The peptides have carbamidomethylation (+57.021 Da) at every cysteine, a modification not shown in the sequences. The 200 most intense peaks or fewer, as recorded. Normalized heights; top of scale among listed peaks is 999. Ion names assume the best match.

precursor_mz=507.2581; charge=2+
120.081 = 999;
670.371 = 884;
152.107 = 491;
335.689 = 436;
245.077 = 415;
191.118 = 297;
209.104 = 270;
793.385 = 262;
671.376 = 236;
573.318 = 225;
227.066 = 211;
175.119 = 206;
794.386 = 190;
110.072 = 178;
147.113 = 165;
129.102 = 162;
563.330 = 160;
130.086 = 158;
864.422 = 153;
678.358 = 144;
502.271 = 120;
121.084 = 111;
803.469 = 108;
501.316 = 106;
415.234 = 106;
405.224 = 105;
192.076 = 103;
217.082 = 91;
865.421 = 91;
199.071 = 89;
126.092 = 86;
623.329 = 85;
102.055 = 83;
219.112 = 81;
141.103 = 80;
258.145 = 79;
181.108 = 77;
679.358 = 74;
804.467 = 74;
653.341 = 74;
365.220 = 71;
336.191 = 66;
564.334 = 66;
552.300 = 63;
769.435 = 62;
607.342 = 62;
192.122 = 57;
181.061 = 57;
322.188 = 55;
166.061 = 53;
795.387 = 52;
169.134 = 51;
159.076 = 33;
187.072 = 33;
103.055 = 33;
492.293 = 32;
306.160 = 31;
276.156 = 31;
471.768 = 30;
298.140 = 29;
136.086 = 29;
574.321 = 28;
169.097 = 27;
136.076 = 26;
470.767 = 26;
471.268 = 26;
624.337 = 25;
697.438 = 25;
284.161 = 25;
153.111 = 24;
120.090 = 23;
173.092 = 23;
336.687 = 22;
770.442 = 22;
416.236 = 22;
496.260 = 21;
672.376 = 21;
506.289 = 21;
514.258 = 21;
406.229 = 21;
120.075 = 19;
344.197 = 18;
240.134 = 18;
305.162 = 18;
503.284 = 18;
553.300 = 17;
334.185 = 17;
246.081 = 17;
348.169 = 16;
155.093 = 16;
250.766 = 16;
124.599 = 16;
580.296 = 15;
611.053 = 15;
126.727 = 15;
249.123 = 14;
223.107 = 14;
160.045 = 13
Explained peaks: {"670.371": "y5", "335.689": "y5++", "245.077": "b2", "671.376": "y5 13C", "573.318": "y4", "227.066": "b2-H2O", "175.119": "y1", "217.082": "a2", "102.055": "a1", "653.341": "y5-NH3", "365.220": "internal PAK[+68.0262]", "336.191": "y5++ 13C", "769.435": "y6", "306.160": "y2", "574.321": "y4 13C", "770.442": "y6 13C", "496.260": "internal PAK[+68.0262]M", "672.376": "y5 13C2", "246.081": "b2 13C"}
Suggested sequence: EDVPAK[+68.0262]MR
Probability correct: 0.99
Modifications: crotonylation on K6
Formula: C43H72N12O14S
Monoisotopic mass: 1012.5012 Da
Error: +0.5 ppm
Bonds covered: 5 of 7
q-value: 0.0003
Protein match: Glycerol dehydrogenase (gldA, P0A9S5)
Taxon: Escherichia coli
Neutral mass: 1012.502 Da
Stretches of unproven order: E1-D2, A5-K6

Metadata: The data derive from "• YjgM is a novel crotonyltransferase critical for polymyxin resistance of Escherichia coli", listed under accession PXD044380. Sample from Escherichia coli. The sample: material: whole-cell protein; genotype: wild type; extract: crotonyl-lysine peptide enrichment. Digestion enzyme: trypsin. Acquired on Q Exactive with HCD.